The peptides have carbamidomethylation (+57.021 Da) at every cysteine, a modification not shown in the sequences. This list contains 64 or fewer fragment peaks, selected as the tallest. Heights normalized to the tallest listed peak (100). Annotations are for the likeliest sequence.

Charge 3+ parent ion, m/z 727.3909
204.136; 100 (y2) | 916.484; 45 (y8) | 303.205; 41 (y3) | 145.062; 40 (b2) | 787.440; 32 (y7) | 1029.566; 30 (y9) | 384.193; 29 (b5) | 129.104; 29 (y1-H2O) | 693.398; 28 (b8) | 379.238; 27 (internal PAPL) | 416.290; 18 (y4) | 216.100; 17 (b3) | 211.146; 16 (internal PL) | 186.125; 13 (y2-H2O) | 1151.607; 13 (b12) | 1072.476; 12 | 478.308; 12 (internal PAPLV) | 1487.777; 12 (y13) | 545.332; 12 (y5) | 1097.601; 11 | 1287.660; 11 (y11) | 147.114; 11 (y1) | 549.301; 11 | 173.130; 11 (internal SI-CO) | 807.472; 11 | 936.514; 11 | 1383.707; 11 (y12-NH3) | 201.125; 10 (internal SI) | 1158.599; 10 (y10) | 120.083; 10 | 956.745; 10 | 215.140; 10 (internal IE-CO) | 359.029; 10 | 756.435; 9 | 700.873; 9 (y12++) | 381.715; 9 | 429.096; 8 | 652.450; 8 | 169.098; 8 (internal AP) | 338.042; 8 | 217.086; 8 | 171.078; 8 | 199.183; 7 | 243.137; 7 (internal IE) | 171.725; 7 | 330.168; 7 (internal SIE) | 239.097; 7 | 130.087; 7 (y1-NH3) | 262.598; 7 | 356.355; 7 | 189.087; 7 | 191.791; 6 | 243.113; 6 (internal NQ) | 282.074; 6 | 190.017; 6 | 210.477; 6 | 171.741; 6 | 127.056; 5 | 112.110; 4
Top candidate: SGAPAPLVSIEELENQELVGK - 99%
Mods: none
Elemental formula: C95H158N24O34
Calculated monoisotopic mass: 2179.1372 Da
Matched intensity: 74%
Bonds covered: 15 of 20
Taxon: Homo sapiens

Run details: Sample species: Homo sapiens. The fragmentation method was HCD.